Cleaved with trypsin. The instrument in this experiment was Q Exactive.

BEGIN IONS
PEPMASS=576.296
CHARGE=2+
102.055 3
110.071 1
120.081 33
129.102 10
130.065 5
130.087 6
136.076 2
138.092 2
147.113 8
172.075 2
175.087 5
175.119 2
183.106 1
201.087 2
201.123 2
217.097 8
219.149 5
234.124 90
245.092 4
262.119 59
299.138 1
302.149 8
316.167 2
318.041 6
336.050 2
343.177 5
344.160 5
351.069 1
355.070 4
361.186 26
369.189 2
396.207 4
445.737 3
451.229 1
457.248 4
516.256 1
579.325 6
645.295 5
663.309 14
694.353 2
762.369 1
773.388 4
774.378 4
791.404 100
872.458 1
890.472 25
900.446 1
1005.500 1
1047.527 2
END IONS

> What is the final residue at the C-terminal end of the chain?
Residue: lysine (K).

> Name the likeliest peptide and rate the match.
NFVPDRFEK (confident, 99%)

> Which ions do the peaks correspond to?
imm(E) 102.06 | imm(F) 120.08 | y1-H2O 129.10 | y1-NH3 130.09 | y1 147.11 | a2 234.12 | b2-NH3 245.09 | b2 262.12 | b3-H2O 343.18 | b3-NH3 344.16 | b3 361.19 | PDR internal 369.19 | y6++ 396.21 | y7++ 445.74 | PDRF internal 516.26 | y4 579.33 | PDRFE internal 645.30 | y5 694.35 | y6-H2O 773.39 | y6-NH3 774.38 | y6 791.40 | y7-H2O 872.46 | y7 890.47